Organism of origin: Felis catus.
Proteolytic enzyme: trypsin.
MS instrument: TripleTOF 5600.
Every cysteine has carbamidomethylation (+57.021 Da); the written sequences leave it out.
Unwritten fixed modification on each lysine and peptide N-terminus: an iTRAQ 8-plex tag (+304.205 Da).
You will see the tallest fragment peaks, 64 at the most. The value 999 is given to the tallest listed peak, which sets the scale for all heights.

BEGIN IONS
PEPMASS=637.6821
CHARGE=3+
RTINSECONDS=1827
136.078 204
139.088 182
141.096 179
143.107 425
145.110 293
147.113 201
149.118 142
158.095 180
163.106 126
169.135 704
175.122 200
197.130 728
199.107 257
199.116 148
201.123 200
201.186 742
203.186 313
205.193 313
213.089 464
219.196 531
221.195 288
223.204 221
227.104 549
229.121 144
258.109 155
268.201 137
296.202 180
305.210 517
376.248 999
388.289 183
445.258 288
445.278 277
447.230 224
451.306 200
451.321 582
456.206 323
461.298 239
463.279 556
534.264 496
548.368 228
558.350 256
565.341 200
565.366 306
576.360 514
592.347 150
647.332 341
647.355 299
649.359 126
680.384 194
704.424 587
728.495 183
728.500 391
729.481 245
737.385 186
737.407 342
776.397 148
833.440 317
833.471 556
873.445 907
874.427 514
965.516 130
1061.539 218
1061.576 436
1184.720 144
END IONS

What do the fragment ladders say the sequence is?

The neutral mass is 1910.024 Da for the 3+ precursor at m/z 637.6821.

The y series is read from the C-terminus and starts from water plus a proton (19.018):
y1 451.321: +432.303 = K(+304.21)
y2 565.366: +114.045 = N
y3 680.384: +115.018 = D
y4 737.407: +57.023 = G
y6 965.516: +228.109 = tentatively D + L/I, or E + V, or M + P, order unknown
MH+ exceeds the last y ion by 945.52, corresponding to a gap that this step does not resolve

b fragments, read from the N-terminus, starting with one proton (1.007):
b1 376.248: +375.241 = A with the terminal +304.21
b2 463.279: +87.031 = S
b3 576.360: +113.081 = L/I
b4 704.424: +128.064 = Q
b5 833.471: +129.047 = E
b7 1061.576: +228.105 = tentatively D + L/I, or E + V, or M + P, or N + N, order unknown

From b 833.471, y 965.516 and the neutral mass: 113.05 = L/I
From b 1061.576, y 965.516 and the neutral mass: 115.05 = D
From b 1061.576, y 737.407 and the neutral mass: 113.06 = L/I

The matching peptide is ASLQELDLGDNK; 1910.057 Da is its calculated mass. Telling L from I takes more than these masses.

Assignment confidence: probable, 90%
Fragment annotation: {"305.210": "intact tag", "376.248": "b1", "451.321": "y1", "463.279": "b2", "548.368": "a3", "558.350": "b3-H2O", "565.366": "y2", "576.360": "b3", "680.384": "y3", "704.424": "b4", "737.407": "y4", "833.471": "b5", "965.516": "y6", "1061.576": "b7"}